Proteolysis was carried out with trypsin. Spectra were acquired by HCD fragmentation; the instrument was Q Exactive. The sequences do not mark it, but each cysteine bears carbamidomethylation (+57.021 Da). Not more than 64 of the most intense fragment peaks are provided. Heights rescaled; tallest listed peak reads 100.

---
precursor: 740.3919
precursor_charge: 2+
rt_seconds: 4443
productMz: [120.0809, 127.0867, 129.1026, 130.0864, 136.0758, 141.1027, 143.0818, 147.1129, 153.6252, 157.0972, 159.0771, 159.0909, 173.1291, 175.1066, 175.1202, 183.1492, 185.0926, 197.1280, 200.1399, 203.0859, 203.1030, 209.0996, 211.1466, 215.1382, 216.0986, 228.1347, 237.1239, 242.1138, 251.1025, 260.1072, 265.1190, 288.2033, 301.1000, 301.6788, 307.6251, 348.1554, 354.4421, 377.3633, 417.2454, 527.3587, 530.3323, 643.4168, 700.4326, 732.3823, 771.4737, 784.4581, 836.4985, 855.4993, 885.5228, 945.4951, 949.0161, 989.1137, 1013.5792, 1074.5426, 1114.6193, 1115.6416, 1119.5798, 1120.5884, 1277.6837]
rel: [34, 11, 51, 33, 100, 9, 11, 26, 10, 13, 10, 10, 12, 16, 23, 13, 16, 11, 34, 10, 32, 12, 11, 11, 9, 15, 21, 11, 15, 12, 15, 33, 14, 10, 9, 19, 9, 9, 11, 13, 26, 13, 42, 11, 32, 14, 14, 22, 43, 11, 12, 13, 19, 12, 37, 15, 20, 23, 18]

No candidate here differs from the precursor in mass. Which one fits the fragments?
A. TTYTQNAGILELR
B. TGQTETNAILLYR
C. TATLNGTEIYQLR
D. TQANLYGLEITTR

Pick A, TTYTQNAGILELR.

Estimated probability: 0.99
Assignments:
mz,ion
136.0758,Y immonium
885.5228,y8
700.4326,y6
1114.6193,y10
288.2033,y2
771.4737,y7
203.1030,b2
530.3323,y4
175.1202,y1
237.1239,internal-TY-CO
1013.5792,y9
348.1554,b3-H2O
1277.6837,y11
185.0926,b2-H2O
175.1066,a2
265.1190,internal-TY
643.4168,y5
417.2454,y3